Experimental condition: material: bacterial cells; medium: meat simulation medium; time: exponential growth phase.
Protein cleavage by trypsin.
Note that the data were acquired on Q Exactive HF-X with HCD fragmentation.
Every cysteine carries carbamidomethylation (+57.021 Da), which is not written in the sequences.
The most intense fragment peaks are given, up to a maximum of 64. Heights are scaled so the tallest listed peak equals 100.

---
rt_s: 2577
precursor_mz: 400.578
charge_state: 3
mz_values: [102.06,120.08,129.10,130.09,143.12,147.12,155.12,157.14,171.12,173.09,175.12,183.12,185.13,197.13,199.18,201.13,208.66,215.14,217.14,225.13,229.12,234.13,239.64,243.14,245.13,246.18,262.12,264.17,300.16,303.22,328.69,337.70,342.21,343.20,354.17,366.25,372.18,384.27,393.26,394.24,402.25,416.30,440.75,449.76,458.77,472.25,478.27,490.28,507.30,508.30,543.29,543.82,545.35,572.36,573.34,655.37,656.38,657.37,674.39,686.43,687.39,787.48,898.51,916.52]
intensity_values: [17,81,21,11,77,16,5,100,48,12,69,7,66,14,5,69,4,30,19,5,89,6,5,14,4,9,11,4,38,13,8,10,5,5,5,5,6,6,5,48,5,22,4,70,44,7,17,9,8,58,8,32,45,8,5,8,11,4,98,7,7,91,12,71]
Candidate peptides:
1) LAVEIEELKR: 99%
Modifications: none | Matched intensity: 79% | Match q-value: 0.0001 | Order not fixed by the main ion series: none
Peak annotations: 102.06 is E immonium; 143.12 is internal AV-CO; 157.14 is a2+; 171.12 is internal AV; 175.12 is y1+; 185.13 is b2+; 201.13 is internal VE-CO; 208.66 is y3++; 215.14 is internal EI-CO; 225.13 is internal EI-H2O; 229.12 is internal VE; 243.14 is internal EI; 264.17 is y4-H2O++; 300.16 is internal AVE; 303.22 is y2+; 328.69 is y5-H2O++; 337.70 is y5++; 342.21 is internal VEI; 354.17 is internal EIE-H2O; 372.18 is internal EIE; 394.24 is y6++; 416.30 is y3+; 449.76 is y7-H2O++; 458.77 is y7++; 508.30 is y8++; 543.82 is y9++; 545.35 is y4+; 655.37 is b6+; 656.38 is y5-H2O+; 674.39 is y5+; 787.48 is y6+; 898.51 is y7-H2O+; 916.52 is y7+
Likely co-fragmented peptide: KVDEAFNFVK (3+), giving 147.12 is y1+; 246.18 is y2+; 343.20 is b3+; 393.26 is y3+; 472.25 is b4+; 507.30 is y4+; 543.29 is b5+